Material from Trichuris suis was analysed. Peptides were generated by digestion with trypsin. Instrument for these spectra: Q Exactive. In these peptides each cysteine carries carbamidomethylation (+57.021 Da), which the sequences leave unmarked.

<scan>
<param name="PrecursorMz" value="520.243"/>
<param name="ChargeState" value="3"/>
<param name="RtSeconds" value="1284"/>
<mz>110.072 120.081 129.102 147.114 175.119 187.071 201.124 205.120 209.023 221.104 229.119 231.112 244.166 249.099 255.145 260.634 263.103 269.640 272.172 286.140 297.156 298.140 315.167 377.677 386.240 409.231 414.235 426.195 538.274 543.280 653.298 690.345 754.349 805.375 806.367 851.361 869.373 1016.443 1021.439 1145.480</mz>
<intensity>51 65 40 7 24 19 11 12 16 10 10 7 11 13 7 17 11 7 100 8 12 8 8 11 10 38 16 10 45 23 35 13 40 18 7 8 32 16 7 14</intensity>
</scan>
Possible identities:
#1 KGEVQ(deam)FDTDEHPR 0.99
Backbone bonds with an ion: 10 of 12 | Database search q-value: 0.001 | Protein: Acetyl-CoA C-acetyltransferase (M513_10372, A0A085NEL3) | Protein positions: 212-224 | Species: Trichuris suis | Measured neutral mass: 1557.707 Da | Order not shown by the fragments: K1-E3
Marked peaks: imm H (110.072); imm F (120.081); y1 (175.119); GE internal (187.071); EV-CO internal (201.124); y3++ (205.120); EV internal (229.119); y2-NH3 (255.145); y4-H2O++ (260.634); FD internal (263.103); y4++ (269.640); y2 (272.172); GEV internal (286.140); b3-H2O (297.156); b3-NH3 (298.140); b3 (315.167); y6++ (377.677); a4 (386.240); y3 (409.231); b4 (414.235); y4 (538.274); b5 (543.280); y5 (653.298); b6 (690.345); y6 (754.349); b7 (805.375); y7-H2O (851.361); y7 (869.373); y8 (1016.443); b9 (1021.439); y9 (1145.480)